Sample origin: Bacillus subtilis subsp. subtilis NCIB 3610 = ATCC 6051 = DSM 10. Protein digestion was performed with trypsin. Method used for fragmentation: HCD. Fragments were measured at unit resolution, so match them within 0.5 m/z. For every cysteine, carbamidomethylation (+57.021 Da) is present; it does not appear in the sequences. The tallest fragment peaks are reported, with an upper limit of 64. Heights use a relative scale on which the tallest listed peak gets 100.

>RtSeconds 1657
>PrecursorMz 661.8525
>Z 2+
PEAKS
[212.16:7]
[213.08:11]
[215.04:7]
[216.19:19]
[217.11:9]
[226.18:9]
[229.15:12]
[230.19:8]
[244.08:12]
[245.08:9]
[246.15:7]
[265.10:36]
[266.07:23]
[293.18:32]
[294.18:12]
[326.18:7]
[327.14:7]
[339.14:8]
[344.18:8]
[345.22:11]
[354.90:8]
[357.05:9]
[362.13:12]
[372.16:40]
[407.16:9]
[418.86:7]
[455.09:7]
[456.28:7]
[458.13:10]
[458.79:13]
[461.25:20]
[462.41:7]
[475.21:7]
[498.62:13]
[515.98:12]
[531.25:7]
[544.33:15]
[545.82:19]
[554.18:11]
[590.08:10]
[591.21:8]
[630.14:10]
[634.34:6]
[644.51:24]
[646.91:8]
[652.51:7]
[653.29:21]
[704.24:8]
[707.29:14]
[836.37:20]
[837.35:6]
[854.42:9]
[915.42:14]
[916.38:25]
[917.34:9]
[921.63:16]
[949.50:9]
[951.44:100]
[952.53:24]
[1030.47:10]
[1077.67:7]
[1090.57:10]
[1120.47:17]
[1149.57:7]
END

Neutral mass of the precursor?
It comes to 1321.690 Da, via (m/z − 1.00728) × 2.

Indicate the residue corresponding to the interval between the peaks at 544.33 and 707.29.
The separation is 162.96, consistent with tyrosine (Y) at residue mass 163.06.

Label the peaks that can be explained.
[(246.15, "y2 +AR"), (544.33, "y5 +GIQ"), (707.29, "y6 +Y"), (854.42, "y7 +F"), (951.44, "y8 +P"), (554.18, "y9(2+) +R"), (216.19, "b2 +SQ"), (372.16, "b3 +R"), (836.37, "b7"), (949.50, "b8 +I"), (475.21, "b8(2+)"), (1077.67, "b9 +Q"), (229.15, "y2-NH3"), (1090.57, "y9-NH3"), (344.18, "a3"), (952.53, "y8 M+1")]

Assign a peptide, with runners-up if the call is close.
SQRPFYGIQAR (99%)